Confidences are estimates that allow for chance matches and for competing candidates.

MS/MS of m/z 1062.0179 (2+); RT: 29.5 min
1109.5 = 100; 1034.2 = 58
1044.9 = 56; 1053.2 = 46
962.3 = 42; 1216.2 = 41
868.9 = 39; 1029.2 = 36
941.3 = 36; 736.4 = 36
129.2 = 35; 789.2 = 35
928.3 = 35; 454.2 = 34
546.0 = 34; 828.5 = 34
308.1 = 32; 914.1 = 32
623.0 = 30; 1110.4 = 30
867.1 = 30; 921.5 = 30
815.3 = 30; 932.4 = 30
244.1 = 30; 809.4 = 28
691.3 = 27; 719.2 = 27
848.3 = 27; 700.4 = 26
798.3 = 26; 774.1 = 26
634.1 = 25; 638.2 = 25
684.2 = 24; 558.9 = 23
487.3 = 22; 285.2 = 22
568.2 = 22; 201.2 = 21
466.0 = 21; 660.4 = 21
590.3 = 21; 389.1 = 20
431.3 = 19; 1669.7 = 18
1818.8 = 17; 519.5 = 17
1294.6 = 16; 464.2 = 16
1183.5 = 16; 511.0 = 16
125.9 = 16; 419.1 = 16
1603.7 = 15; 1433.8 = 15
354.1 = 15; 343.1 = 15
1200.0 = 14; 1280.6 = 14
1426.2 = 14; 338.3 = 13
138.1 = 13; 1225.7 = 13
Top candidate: KVNVKDEAVSLAEGDELC[Trioxidation]R (doubtful)
Interpreted peaks:
308.1	y2-H2O+
568.2	y4+
684.2	b6+
1053.2	prec-H2O++
1183.5	b11+

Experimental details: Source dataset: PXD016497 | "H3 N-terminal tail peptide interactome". This one is from Xenopus laevis. Proteins were proteolysed with trypsin. Spectra from Orbitrap Fusion, fragmentation method HCD. MS2 resolution: low (0.5 m/z tolerance).